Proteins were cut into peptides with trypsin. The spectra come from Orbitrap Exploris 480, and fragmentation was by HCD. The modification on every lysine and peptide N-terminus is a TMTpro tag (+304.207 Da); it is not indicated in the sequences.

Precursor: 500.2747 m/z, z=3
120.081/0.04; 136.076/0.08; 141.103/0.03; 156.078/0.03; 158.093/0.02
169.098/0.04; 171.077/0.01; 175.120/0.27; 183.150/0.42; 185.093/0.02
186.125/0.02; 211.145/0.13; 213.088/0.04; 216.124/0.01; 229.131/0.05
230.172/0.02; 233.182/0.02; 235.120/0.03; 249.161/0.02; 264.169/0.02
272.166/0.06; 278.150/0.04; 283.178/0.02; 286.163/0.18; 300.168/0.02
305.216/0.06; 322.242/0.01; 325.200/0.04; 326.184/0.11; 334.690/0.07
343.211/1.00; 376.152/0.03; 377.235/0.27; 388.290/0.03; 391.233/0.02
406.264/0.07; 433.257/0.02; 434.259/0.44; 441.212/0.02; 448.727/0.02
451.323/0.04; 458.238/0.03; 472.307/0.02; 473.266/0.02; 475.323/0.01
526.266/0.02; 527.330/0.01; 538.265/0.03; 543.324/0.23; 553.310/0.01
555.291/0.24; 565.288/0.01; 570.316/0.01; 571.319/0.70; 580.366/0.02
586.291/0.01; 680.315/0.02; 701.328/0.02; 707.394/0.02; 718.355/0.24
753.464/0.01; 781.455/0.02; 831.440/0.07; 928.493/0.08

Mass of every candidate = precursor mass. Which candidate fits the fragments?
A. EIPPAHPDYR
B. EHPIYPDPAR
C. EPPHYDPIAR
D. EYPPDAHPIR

It's B: EHPIYPDPAR.

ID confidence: 0.99
Fragment annotation: immonium Y = 136.076, int PA-CO = 141.103, y1-NH3 = 158.093, int PA = 169.098, y1 = 175.120, int PI-CO = 183.150, int PD-CO = 185.093, int PI = 211.145, int PD = 213.088, y2-NH3 = 229.131, int HP = 235.120, y5^2 = 278.150, b2^2 = 286.163, intact tag = 305.216, y3-H2O = 325.200, y3-NH3 = 326.184, b3^2 = 334.690, y3 = 343.211, int YPD = 376.152, b4^2 = 391.233, a1 = 406.264, b1 = 434.259, y4-NH3 = 441.212, y4 = 458.238, y5-NH3 = 538.265, a2 = 543.324, b2-H2O = 553.310, y5 = 555.291, b2 = 571.319, int PIYPD = 586.291, y6-NH3 = 701.328, y6 = 718.355, a4 = 753.464, b4 = 781.455, y7 = 831.440, y8 = 928.493